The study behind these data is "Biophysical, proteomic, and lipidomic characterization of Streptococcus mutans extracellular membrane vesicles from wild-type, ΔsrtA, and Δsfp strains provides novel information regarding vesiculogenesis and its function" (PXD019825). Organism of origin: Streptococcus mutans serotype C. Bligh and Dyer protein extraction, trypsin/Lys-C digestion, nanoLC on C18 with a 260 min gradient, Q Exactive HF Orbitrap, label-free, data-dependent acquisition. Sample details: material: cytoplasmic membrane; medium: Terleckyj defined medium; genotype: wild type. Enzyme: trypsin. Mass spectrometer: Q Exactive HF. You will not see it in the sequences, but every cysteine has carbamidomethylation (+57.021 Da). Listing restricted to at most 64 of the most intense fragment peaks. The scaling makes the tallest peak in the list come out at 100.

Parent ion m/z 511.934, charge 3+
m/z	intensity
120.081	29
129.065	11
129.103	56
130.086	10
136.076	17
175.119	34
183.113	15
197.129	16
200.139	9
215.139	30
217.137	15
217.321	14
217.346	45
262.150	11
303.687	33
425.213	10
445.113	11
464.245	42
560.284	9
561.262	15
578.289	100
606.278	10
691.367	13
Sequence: QVQSLTDALNSTTR (prob. 90%)
Monoisotopic mass: 1532.7794 Da
Protein: ABC transporter ATP-binding protein (IGS65_003585, A0AAX1K4C0)
Position in protein: 185-198
Species: Streptococcus mutans
Measured neutral mass: 1532.780 Da
Annotated peaks: [(175.119, "y1"), (197.129, "internal LT-H2O"), (200.139, "a2"), (215.139, "internal LT"), (425.213, "b4-H2O"), (464.245, "y4"), (560.284, "y5-H2O"), (561.262, "y5-NH3"), (578.289, "y5"), (691.367, "y6")]